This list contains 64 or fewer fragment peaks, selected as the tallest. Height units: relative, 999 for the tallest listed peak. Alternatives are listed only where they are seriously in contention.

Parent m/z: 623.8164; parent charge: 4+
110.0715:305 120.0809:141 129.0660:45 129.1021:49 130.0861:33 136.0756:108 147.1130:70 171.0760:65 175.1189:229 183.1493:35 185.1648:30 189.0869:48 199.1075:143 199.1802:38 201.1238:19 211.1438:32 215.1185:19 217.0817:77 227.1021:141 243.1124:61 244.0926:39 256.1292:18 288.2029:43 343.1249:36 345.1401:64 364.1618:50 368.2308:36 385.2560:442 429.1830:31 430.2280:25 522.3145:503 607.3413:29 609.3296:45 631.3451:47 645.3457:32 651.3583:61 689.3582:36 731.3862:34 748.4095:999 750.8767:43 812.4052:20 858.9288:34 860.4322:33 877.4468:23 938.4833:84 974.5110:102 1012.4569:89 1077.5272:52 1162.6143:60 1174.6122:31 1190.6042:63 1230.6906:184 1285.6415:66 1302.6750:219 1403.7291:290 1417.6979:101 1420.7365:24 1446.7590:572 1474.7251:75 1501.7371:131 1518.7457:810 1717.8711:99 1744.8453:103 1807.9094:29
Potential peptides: no reliable match

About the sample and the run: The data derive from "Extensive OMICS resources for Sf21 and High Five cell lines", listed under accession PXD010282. Species in the dataset: Spodoptera frugiperda and Trichoplusia ni. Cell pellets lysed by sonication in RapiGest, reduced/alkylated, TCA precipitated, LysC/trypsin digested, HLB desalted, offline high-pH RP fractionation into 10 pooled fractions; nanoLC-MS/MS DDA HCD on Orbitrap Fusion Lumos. Sample details: strain: Sf21; material: cells; extract: tryptic peptides, high pH reversed-phase prefractionated; method: MaxQuant Andromeda peak list, HCD FTMS. The enzyme used for digestion was trypsin. Fragments with a clear isotope pattern were recalculated as singly charged ions.